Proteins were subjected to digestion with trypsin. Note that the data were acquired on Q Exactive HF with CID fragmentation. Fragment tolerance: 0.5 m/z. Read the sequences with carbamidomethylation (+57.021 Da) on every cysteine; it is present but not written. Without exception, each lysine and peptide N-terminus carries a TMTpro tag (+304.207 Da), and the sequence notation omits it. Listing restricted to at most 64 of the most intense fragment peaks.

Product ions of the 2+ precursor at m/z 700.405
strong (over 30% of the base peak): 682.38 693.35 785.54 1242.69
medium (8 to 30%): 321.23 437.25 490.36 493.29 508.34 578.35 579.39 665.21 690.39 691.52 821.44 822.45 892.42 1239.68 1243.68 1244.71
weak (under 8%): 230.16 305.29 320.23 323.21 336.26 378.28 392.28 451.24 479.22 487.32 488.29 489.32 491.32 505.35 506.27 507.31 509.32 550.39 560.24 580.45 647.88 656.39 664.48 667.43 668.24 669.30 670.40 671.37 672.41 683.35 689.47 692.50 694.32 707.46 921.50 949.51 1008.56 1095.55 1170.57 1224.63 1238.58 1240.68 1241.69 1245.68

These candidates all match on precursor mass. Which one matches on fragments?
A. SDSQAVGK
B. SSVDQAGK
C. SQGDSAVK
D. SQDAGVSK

It's B: SSVDQAGK. b and y ions with a match: 7 for A, 14 for B, 6 for C and 5 for D.

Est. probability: 99%
Assignments: 508.34: y2, 579.39: y3, 707.46: y4, 822.45: y5, 1008.56: y7, 392.28: b1, 479.22: b2, 578.35: b3, 693.35: b4, 821.44: b5, 892.42: b6, 949.51: b7, 490.36: y2-H2O, 689.47: y4-H2O, 690.39: y4-NH3, 560.24: b3-H2O, 550.39: a3, 691.52: precursor-H2O(2+), 509.32: y2 M+1, 580.45: y3 M+1, 694.32: b4 M+1